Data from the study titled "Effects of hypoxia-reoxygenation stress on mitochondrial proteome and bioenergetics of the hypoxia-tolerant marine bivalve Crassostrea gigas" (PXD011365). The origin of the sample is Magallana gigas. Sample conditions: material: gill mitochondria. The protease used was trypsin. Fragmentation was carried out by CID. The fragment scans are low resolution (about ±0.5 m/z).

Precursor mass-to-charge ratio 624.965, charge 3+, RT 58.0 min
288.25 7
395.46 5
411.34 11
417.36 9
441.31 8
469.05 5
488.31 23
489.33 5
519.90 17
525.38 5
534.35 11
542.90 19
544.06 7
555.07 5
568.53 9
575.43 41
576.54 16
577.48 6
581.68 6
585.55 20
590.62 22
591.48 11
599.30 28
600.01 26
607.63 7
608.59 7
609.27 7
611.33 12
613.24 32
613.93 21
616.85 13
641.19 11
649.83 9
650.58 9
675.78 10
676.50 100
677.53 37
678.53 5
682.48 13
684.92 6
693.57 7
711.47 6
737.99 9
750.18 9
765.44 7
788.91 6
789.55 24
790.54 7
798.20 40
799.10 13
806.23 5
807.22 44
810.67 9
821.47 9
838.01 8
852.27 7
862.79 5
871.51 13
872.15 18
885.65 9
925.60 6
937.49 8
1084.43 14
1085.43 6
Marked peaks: y(3) +ELR 417.36 | y(4) +A 488.31 | y(5) +S 575.43 | y(7) +IT 789.55 | y(7)^2 395.46 | y(10)^2 +N(+0.98)GF 555.07 | y(14)^2 798.20 | y(15)^2 +F 871.51 | b(6) 765.44 | b(8) +N(+0.98)G 937.49 | b(9) +F 1084.43 | b(9)^2 542.90 | b(10)^2 +I 599.30 | b(11)^2 +T 649.83 | b(12)^2 +S 693.57 | y(6) or y(12)^2 676.50 | y(4) iso1 489.33 | y(5) iso1 576.54 | y(7) iso1 790.54 | b(9) iso1 1085.43
Peptide matches:
* MFDKDQN(+0.98)GFITSAELR - 0.95
Modified residues: deamidation on N7; Share of listed intensity explained: 43%; Backbone bonds with an ion: 9 of 15; Observed mass: 1871.873 Da